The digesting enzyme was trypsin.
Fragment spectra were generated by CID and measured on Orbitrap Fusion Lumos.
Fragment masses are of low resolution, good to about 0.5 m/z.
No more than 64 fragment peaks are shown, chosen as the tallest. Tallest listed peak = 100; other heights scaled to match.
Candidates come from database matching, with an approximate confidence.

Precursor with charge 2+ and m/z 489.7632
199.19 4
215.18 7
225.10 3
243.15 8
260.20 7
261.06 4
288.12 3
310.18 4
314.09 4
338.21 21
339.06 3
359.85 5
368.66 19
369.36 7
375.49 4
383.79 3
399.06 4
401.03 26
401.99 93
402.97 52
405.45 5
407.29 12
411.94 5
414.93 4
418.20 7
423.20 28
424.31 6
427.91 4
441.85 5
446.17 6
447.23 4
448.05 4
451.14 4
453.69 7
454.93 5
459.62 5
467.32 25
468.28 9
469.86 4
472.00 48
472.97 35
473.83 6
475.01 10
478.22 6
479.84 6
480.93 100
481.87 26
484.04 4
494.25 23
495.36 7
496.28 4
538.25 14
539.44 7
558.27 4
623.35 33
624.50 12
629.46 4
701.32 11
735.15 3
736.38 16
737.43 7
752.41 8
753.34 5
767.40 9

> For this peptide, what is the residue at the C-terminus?
Lysine, i.e. K.

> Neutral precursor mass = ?
977.512 Da, obtained as 2 × (m/z − 1.00728).

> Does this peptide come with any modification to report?
Yes (dioxidation on M6).

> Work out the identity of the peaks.
- 260.20: y2 +LK
- 423.20: y3 +M[+31.9898]
- 494.25: y4 +A
- 623.35: y5 +E
- 736.38: y6 +I
- 368.66: y6++
- 243.15: b2 +EI
- 225.10: b2-H2O
- 338.21: b3-H2O
- 467.32: b4-H2O
- 538.25: b5-H2O
- 701.32: b6-H2O
- 215.18: a2
- 480.93: p-H2O++
- 424.31: y3 iso1
- 468.28: b4-H2O iso1
- 495.36: y4 iso1
- 624.50: y5 iso1
- 737.43: y6 iso1

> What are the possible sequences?
EIIEAM[+31.9898]LK, 0.90

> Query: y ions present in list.
y2, y3, y4, y5 and y6.

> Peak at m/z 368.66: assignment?
The peak at m/z 368.66 belongs to y6++, i.e. the last 6 residues (IEAMLK), charge 2+.